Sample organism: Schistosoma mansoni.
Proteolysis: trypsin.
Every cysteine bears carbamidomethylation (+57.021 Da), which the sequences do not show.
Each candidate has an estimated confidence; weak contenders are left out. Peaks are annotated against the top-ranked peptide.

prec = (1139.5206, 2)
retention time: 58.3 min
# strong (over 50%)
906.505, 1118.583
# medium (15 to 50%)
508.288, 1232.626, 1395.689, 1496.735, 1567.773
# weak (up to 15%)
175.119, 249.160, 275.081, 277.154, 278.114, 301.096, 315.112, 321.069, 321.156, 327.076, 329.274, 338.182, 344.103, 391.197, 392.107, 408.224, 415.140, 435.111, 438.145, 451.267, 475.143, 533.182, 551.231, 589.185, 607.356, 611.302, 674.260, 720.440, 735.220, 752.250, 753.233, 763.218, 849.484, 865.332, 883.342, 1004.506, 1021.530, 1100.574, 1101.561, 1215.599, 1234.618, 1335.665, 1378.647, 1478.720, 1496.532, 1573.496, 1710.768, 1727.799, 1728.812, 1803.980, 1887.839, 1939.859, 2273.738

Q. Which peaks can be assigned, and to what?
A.
y1 +R	175.119
y2 +Y	338.182
y3 +L	451.267
y4 +G	508.288
y5 +V	607.356
y6 +L	720.440
y7 +E	849.484
y8 +G	906.505
y9 +D	1021.530
y10 +P	1118.583
y11 +N	1232.626
y12 +Y	1395.689
y13 +T	1496.735
y14 +A	1567.773
y15 +C	1727.799
y16 +C	1887.839
b2 +LY	277.154
b3 +N	391.197
b4 +C	551.231
b7 +CAT	883.342
y2-NH3	321.156
y9-NH3	1004.506
y10-H2O	1100.574
y10-NH3	1101.561
y11-NH3	1215.599
y13-H2O	1478.720
y15-NH3	1710.768
b7-H2O	865.332
a2	249.160
int(NC)	275.081
int(YN)	278.114
int(CC)	321.069
int(CCA)	392.107
int(NCC)	435.111
int(YNC)	438.145
int(PDGELV)	611.302
y15 isotope	1728.812

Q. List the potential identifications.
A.
  LYNCCATYNPDGELVGLYR: very high, 99%